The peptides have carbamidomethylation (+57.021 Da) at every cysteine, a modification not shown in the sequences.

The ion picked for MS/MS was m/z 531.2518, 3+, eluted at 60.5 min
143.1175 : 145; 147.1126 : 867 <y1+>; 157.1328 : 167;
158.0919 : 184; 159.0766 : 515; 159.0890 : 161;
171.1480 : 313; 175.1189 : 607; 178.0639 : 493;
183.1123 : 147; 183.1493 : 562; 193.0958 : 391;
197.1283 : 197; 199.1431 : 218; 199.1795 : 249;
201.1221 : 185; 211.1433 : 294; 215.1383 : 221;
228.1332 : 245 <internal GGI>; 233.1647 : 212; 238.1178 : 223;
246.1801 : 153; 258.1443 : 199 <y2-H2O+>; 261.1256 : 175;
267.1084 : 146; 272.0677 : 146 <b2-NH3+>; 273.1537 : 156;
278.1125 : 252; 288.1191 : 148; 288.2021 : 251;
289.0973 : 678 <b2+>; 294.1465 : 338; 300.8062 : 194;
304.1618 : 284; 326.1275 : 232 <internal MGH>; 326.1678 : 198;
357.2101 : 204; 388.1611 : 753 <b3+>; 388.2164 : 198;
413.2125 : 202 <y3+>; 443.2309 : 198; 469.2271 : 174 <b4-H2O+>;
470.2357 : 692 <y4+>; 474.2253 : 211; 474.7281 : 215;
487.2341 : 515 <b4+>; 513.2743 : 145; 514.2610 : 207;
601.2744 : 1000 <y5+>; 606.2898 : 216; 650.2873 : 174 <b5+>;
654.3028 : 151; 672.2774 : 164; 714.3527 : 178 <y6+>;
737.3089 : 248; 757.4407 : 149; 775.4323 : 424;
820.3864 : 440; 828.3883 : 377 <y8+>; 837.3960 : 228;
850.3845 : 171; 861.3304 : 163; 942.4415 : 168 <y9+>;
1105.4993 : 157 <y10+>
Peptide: CQVVYNGGIMGHEK
Match confidence: 0.99
PTMs: only the fixed ones; Formula: C67H106N20O21S2; Calculated monoisotopic mass: 1590.7283 Da; Precursor error: +3.3 ppm; Share of listed intensity explained: 37%; Cleavages seen: 10 of 13; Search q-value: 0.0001; Measured neutral mass: 1590.734 Da

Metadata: In terms of species, the sample is from Rattus norvegicus. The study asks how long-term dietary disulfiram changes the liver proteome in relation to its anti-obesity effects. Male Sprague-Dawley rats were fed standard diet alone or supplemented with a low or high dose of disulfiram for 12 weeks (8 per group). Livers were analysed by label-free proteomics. Protein digestion was performed with trypsin. MS instrument: Q Exactive | fragmentation: HCD.